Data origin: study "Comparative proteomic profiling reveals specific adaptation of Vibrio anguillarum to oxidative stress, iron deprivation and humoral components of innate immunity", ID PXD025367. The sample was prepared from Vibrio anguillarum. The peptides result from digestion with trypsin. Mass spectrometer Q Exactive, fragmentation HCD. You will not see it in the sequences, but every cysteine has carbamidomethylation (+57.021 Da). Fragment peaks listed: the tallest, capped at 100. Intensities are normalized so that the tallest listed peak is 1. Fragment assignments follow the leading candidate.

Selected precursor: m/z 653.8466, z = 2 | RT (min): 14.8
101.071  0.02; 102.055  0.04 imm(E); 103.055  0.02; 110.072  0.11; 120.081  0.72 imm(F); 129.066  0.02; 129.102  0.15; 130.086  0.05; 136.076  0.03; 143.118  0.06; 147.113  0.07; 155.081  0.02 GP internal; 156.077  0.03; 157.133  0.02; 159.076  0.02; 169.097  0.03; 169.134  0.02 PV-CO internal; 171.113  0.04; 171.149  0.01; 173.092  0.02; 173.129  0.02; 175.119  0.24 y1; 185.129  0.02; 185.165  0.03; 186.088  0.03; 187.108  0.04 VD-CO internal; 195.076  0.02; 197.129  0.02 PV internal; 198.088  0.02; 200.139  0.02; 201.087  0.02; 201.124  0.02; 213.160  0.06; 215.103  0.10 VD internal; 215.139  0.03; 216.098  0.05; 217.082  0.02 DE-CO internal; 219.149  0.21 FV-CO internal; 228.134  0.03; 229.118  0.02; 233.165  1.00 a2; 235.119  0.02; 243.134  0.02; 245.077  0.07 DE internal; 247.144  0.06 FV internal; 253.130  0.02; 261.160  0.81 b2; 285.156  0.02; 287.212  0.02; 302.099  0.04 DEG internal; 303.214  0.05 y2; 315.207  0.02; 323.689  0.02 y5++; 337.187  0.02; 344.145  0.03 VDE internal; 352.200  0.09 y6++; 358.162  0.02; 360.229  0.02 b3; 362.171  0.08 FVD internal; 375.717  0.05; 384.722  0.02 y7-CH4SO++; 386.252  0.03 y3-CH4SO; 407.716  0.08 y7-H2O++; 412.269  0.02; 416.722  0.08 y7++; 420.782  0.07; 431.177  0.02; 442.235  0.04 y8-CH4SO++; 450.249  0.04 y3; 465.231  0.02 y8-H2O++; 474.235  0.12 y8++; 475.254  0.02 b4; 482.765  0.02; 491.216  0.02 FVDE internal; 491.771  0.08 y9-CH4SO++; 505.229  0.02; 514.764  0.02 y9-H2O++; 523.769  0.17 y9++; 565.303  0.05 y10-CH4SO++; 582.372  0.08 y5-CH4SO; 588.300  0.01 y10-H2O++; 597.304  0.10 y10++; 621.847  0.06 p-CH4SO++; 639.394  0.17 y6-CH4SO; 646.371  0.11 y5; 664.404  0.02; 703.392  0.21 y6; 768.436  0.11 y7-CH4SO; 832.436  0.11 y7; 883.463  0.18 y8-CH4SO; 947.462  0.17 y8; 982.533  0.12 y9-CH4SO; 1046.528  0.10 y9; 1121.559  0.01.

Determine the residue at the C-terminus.
It is arginine (R).

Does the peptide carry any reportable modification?
Yes, record oxidation on M9.

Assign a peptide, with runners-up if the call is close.
IFVDEGPVM[Oxidation]KR - high, 99%